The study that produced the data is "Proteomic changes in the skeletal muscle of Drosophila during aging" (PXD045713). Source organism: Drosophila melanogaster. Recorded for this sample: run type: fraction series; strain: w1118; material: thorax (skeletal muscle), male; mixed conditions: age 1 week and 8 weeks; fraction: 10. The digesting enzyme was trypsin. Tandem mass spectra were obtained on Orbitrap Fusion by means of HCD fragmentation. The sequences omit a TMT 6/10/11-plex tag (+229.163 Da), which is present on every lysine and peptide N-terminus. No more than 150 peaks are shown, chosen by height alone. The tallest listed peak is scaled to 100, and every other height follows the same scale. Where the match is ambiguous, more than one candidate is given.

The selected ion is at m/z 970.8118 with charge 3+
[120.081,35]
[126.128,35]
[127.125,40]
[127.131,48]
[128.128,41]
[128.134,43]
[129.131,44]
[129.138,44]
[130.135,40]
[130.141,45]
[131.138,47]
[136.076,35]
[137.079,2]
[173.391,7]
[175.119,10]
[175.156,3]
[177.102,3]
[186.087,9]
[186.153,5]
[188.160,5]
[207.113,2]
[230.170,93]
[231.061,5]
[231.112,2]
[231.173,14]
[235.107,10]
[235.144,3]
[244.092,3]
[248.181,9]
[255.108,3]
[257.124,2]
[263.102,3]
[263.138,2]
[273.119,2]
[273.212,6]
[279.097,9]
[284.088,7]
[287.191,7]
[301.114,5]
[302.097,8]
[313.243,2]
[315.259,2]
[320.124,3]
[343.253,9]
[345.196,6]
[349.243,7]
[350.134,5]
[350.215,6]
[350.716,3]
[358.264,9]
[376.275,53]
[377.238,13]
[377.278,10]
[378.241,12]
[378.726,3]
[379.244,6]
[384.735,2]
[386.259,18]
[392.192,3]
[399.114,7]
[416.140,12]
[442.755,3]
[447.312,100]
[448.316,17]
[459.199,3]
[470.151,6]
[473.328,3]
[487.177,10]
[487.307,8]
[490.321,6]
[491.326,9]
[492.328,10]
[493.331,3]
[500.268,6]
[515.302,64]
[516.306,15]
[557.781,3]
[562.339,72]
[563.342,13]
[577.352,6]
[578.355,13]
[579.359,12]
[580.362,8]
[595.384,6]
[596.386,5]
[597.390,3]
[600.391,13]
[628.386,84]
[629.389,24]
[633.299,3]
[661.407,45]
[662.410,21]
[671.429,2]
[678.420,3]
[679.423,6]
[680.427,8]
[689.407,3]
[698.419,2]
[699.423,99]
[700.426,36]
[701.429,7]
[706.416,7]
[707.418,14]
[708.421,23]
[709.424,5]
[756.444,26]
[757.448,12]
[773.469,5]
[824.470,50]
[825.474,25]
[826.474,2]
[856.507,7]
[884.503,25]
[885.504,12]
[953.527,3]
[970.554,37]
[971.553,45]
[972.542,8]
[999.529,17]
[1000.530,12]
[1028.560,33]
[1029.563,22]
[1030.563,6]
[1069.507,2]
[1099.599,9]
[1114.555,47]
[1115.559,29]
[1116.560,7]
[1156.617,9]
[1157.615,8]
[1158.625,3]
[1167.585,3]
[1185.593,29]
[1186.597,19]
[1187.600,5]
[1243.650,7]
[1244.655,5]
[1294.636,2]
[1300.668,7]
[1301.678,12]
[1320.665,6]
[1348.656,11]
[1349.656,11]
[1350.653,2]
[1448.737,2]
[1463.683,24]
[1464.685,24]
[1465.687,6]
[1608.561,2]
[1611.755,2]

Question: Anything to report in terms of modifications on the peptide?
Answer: No reportable modification.

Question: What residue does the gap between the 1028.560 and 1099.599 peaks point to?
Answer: The match is alanine (A): gap 71.039, residue mass 71.037.

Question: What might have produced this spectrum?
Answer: GVEIAGQDDAYDFGSGAGFYVDAK
Certainty: secure, 99%
Also possible: none

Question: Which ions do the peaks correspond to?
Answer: y1 (376.275); y2 (447.312); y3 (562.339); y4 (661.407); y5 (824.470); y7 (1028.560); y8 (1099.599); y9 (1156.617); y10 (1243.650); y11 (1300.668); b1 (287.191); b2 (386.259); b3 (515.302); b4 (628.386); b5 (699.423); b6 (756.444); b7 (884.503); b8 (999.529); b9 (1114.555); b10 (1185.593); b11 (1348.656); b12 (1463.683); y6-H2O (953.527); b10-H2O (1167.585); a2 (358.264); a3 (487.307); a4 (600.391); a5 (671.429); a7 (856.507); a11 (1320.665); internal-GQ (186.087); internal-AY-CO (207.113); internal-DD (231.061); internal-AY (235.107); internal-YV-CO (235.144); internal-QD (244.092); internal-AGQ (257.124); internal-DF (263.102); internal-YV (263.138); internal-GSGA (273.119); internal-YD (279.097); internal-GQD (301.114); internal-DDA (302.097); internal-DFG (320.124); internal-DAY (350.134); internal-GQDD (416.140); immonium F (120.081); immonium Y (136.076); cleaved tag (230.170); reporter (126.128); reporter (127.125); reporter (127.131); reporter (128.128); reporter (128.134); reporter (129.131); reporter (129.138); reporter (130.135); reporter (130.141); reporter (131.138); immonium Y iso1 (137.079); cleaved tag iso1 (231.173); y1 iso1 (377.278); y2 iso1 (448.316); b3 iso1 (516.306); y3 iso1 (563.342); b4 iso1 (629.389); y4 iso1 (662.410); b5 iso1 (700.426); b5 iso2 (701.429); b6 iso1 (757.448); y5 iso1 (825.474); y5 iso2 (826.474); b7 iso1 (885.504); b8 iso1 (1000.530); y7 iso1 (1029.563); y7 iso2 (1030.563); b9 iso1 (1115.559); b9 iso2 (1116.560); y9 iso1 (1157.615); y9 iso2 (1158.625); b10 iso1 (1186.597); b10 iso2 (1187.600); y10 iso1 (1244.655); b11 iso1 (1349.656); b11 iso2 (1350.653); b12 iso1 (1464.685); b12 iso2 (1465.687)

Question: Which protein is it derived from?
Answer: S-formylglutathione hydrolase (CG4390-RB, C6SUZ3), residues 150 to 173 (not unique: other genes encoding it, 1).

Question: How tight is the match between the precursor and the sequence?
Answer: The theoretical value, m/z 970.8114, yields a relative error of +0.4 ppm.